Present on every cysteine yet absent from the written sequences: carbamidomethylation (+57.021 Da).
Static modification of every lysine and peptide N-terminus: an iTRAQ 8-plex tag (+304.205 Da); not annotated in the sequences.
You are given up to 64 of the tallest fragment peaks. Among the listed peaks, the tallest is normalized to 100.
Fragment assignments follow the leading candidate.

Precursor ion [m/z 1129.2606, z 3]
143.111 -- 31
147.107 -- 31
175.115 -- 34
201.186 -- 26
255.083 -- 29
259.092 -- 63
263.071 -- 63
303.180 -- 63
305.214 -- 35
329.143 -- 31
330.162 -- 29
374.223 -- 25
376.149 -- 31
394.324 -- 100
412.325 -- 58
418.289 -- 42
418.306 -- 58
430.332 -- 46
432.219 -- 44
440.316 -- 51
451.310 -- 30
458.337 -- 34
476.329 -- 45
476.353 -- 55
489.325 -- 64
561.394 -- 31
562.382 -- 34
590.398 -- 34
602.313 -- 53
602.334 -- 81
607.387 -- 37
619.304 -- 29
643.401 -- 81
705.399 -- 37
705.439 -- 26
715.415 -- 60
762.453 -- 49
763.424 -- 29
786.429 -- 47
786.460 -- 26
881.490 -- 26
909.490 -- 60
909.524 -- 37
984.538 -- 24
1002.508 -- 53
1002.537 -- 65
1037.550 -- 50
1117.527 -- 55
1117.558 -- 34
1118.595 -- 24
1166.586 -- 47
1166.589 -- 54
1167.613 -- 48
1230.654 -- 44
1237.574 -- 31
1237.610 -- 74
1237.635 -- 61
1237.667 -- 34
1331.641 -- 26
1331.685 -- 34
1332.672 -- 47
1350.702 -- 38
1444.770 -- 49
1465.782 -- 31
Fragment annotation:
175.115  y1 +R
303.180  y2 +Q
432.219  y3 +E
602.334  y5 +GL
715.415  y6 +I
786.460  y7 +A
1002.508  y9 +SE
1117.558  y10 +D
1230.654  y11 +L
1331.685  y12 +T
1444.770  y13 +L
418.289  b1 +L
489.325  b2 +A
705.399  b4 +TD
909.490  b6 +GF
1037.550  b7 +Q
1166.589  b8 +E
1237.635  b9 +A
1350.702  b10 +I
1166.586  y21-NH3^2
562.382  a3
329.143  internal-QEA
330.162  internal-LES
376.149  internal-IDM[+15.9949]
305.214  intact tag
Ranked matches:
- LATDGFQEAIDM[+15.9949]LESLTLDSEAIGLEQR, 0.99
Elemental formula: C138[13C]7H237N36[15N]O53S | Calculated monoisotopic mass: 3384.6913 Da | Intensity explained: 40% | Protein: RING-type domain-containing protein (Ahy_B10g106212, A0A444XA30) | Species: Arachis hypogaea | Precursor neutral mass: 3384.760 Da | Residues the ladder does not order: T3-D4, G5-F6, D11-S15, S20-E21, G24-L25

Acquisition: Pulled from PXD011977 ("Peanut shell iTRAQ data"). The sample was taken from Arachis hypogaea. Experimental condition: run type: fraction series; material: shell; extract: high-pH reversed-phase peptide fraction; itraq channels: mixed treatment conditions. Digestion enzyme: trypsin. Mass spectrometer used: TripleTOF 5600.